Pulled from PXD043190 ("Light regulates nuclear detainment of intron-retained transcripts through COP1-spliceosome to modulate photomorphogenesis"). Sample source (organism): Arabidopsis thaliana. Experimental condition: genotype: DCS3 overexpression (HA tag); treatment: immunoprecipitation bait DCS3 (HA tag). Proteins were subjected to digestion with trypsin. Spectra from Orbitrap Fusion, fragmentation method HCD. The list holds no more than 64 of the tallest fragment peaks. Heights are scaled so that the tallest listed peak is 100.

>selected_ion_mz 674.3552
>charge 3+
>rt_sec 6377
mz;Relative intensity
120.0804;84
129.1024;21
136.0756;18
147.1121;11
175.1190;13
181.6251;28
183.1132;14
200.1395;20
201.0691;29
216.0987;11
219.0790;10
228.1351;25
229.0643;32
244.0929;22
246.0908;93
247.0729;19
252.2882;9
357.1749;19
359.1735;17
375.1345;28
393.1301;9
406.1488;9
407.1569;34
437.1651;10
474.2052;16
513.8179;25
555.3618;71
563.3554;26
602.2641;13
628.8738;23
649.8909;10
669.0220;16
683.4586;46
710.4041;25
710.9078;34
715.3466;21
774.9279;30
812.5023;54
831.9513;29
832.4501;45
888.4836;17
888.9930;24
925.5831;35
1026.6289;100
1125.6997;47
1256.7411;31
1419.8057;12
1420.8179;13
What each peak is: y9 (1026.6289), b2 (246.0908), y5 (555.3618), y7 (812.5023), y10 (1125.6997), y6 (683.4586), y14 2+ iso1 (832.4501), y8 (925.5831), y12 2+ iso1 (710.9078), int NEY (407.1569), b2-NH3 (229.0643), y11 (1256.7411), y13 2+ (774.9279), y14 2+ (831.9513), y10 2+ (563.3554), int NL (228.1351), y9 2+ (513.8179), y12 2+ (710.4041), y15 2+ iso1 (888.9930), y11 2+ (628.8738), int NE (244.0929), int NL-CO (200.1395), int LNE (357.1749), Y immonium (136.0756), y15 2+ (888.4836), b3 (359.1735), y12 iso1 (1420.8179), y1 (175.1190), b5 (602.2641), y12 (1419.8057), int NE-CO (216.0987)
Top candidate: MNLNEYMVTLEKPLGIR
P(correct): 0.99
Other candidates: none close
Mods: none
Chemical formula: C89H149N23O26S2
Monoisotopic mass: 2020.0486 Da
Mass error: -2.4 ppm
Explained intensity: 74%